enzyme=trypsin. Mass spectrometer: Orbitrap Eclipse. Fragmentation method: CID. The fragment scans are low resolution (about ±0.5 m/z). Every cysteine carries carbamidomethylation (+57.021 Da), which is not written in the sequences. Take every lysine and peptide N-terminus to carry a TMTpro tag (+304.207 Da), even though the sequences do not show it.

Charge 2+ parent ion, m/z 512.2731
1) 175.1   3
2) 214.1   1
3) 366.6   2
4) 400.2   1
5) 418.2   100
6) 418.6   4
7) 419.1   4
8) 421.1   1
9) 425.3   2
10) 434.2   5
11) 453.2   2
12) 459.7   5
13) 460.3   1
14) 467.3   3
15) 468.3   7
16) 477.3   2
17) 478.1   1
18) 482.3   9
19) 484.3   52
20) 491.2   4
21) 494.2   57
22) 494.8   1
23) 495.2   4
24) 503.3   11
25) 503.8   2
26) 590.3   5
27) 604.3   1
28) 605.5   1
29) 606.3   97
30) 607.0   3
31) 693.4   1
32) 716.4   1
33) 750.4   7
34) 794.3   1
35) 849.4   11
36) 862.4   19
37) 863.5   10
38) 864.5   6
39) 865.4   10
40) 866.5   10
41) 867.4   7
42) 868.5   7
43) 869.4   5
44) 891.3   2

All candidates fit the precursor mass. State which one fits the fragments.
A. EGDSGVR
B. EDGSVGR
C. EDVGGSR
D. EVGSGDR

The answer is A, EGDSGVR. A count of matched b and y ions gives 9 for A, 7 for B, 4 for C and 5 for D.

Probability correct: 0.99
Assignments: {"418.2": "y4+", "606.3": "b3+", "503.3": "prec-H2O++", "849.4": "b6+", "750.4": "b5+", "434.2": "b1+", "590.3": "y6+", "491.2": "b2+", "175.1": "y1+", "693.4": "b4+"}